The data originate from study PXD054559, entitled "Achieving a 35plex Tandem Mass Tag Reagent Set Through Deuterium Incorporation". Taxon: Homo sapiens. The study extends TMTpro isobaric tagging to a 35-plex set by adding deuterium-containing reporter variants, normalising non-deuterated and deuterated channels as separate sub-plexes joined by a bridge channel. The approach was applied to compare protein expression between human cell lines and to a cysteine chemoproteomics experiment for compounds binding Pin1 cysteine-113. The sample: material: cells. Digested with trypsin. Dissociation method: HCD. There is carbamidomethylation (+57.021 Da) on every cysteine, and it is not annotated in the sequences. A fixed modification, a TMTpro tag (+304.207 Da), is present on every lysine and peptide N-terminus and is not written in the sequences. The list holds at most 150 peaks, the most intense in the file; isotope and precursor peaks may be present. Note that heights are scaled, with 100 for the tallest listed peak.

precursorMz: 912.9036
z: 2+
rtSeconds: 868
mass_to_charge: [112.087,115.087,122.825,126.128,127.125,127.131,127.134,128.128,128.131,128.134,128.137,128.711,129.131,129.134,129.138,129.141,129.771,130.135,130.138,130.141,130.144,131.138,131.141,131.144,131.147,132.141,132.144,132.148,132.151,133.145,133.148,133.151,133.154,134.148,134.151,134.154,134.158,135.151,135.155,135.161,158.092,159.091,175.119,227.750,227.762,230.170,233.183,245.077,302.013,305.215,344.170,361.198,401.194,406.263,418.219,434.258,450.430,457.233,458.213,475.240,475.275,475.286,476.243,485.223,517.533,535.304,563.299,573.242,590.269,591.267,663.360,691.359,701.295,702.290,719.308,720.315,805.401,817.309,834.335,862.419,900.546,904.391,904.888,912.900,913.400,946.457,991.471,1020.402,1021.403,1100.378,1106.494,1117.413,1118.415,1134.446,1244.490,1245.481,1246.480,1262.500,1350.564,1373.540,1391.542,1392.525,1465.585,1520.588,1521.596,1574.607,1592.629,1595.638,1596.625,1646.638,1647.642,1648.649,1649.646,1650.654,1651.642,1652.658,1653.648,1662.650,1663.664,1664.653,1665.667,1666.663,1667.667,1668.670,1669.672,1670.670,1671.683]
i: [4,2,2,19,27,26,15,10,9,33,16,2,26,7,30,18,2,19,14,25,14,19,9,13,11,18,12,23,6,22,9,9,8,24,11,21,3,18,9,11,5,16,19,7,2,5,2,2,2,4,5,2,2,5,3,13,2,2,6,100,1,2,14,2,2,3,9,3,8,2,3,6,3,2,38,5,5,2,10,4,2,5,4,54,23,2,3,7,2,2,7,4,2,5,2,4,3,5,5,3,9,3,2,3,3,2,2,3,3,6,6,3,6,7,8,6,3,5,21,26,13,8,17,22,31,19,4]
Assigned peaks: 112.087 Imm-R-NH3, 126.128 reporter ion, 127.125 reporter ion, 127.131 reporter ion, 127.134 reporter ion, 128.128 reporter ion, 128.131 reporter ion, 128.134 reporter ion, 128.137 reporter ion, 129.131 reporter ion, 129.134 reporter ion, 129.138 reporter ion, 129.141 reporter ion, 130.135 reporter ion, 130.138 reporter ion, 130.141 reporter ion, 130.144 reporter ion, 131.138 reporter ion, 131.141 reporter ion, 131.144 reporter ion, 131.147 reporter ion, 132.141 reporter ion, 132.144 reporter ion, 132.148 reporter ion, 132.151 reporter ion, 133.145 reporter ion, 133.148 reporter ion, 133.151 reporter ion, 133.154 reporter ion, 134.148 reporter ion, 134.151 reporter ion, 134.154 reporter ion, 134.158 reporter ion, 135.151 reporter ion, 135.155 reporter ion, 135.161 reporter ion, 158.092 y1-NH3, 159.091 Imm-W, 175.119 y1, 245.077 internal-ED, 305.215 cleaved tag, 344.170 y2-NH3, 361.198 y2, 401.194 y3-NH3, 406.263 a1, 418.219 y3, 434.258 b1, 457.233 y4-H2O, 458.213 y4-NH3, 475.240 y4, 476.243 y4 isotope, 535.304 a2, 563.299 b2, 573.242 y5-NH3, 590.269 y5, 591.267 y5 isotope, 663.360 a3, 691.359 b3, 701.295 y6-H2O, 702.290 y6-NH3, 719.308 y6, 720.315 y6 isotope, 805.401 b4, 817.309 y7-NH3, 834.335 y7, 862.419 b5, 904.391 precursor-NH3++, 904.888 precursor-NH3++ isotope, 912.900 precursor++, 913.400 precursor++ isotope, 991.471 b6, 1020.402 y9, 1021.403 y9 isotope, 1106.494 b7, 1117.413 y10-NH3, 1118.415 y10-NH3 isotope, 1134.446 y10, 1244.490 y11-H2O, 1245.481 y11-NH3, 1246.480 y11-NH3 isotope, 1262.500 y11, 1350.564 b9, 1373.540 y12-H2O, 1391.542 y12
Suggested sequence: EEQNGEDEDGGWR
Confidence in the match: high, 99%
Close rivals: none
PTMs: only the fixed ones; Elemental formula: C68[13C]7H110N20[15N]2O31; Error: +2.4 ppm; Explained intensity: 79%; Backbone bonds with an ion: 12 of 12; Protein match: GRB10-interacting GYF protein 2 (GIGYF2, Q6Y7W6); Measured neutral mass: 1823.793 Da